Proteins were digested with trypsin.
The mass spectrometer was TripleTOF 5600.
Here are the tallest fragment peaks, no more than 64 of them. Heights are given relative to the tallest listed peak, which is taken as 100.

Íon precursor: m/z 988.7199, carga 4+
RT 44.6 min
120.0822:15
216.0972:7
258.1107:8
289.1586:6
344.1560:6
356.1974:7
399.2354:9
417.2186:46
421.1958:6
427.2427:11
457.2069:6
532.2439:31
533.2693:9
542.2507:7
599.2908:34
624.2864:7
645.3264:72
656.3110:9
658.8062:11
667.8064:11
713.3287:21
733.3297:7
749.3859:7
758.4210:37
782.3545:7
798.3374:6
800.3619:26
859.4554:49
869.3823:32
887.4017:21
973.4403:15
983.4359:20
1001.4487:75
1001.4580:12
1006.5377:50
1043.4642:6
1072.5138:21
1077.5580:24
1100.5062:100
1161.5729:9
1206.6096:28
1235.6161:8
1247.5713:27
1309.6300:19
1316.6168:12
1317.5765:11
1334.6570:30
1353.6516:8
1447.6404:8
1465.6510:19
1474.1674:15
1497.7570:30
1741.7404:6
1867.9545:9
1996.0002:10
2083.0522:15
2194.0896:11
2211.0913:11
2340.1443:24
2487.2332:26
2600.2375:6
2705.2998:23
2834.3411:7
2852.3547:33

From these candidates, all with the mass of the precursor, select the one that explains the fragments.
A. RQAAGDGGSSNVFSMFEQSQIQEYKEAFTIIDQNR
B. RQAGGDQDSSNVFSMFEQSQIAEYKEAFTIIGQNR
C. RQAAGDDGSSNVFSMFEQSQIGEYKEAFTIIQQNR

Option A: RQAAGDGGSSNVFSMFEQSQIQEYKEAFTIIDQNR. b and y ions matched to peaks: 35 for A, 4 for B and 5 for C.

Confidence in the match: 0.99
What each peak is:
289.1586 → y2+
417.2186 → y3+
532.2439 → y4+
645.3264 → y5+
758.4210 → y6+
859.4554 → y7+
1006.5377 → y8+
1077.5580 → y9+
1206.6096 → y10+
1497.7570 → y12+
749.3859 → y12++
1867.9545 → y15+
1996.0002 → y16+
2083.0522 → y17+
2211.0913 → y18+
2340.1443 → y19+
2487.2332 → y20+
1309.6300 → y21++
2705.2998 → y22+
2852.3547 → y23+
356.1974 → b3+
427.2427 → b4+
599.2908 → b6+
656.3110 → b7+
713.3287 → b8+
800.3619 → b9+
887.4017 → b10+
1001.4487 → b11+
1100.5062 → b12+
1247.5713 → b13+
624.2864 → b13++
667.8064 → b14++
1465.6510 → b15+
733.3297 → b15++
1741.7404 → b17+
258.1107 → y4-NH3++
2194.0896 → y18-NH3+
1161.5729 → y19-H2O++
1235.6161 → y20-NH3++
2600.2375 → y21-H2O+
2834.3411 → y23-H2O+
782.3545 → b9-H2O+
869.3823 → b10-H2O+
983.4359 → b11-H2O+
542.2507 → b12-NH3++
1316.6168 → b14-H2O+
1317.5765 → b14-NH3+
658.8062 → b14-H2O++
1447.6404 → b15-H2O+
798.3374 → b16-NH3++
973.4403 → a11+
1072.5138 → a12+
216.0972 → int(QS)
344.1560 → int(QSQ)
120.0822 → imm F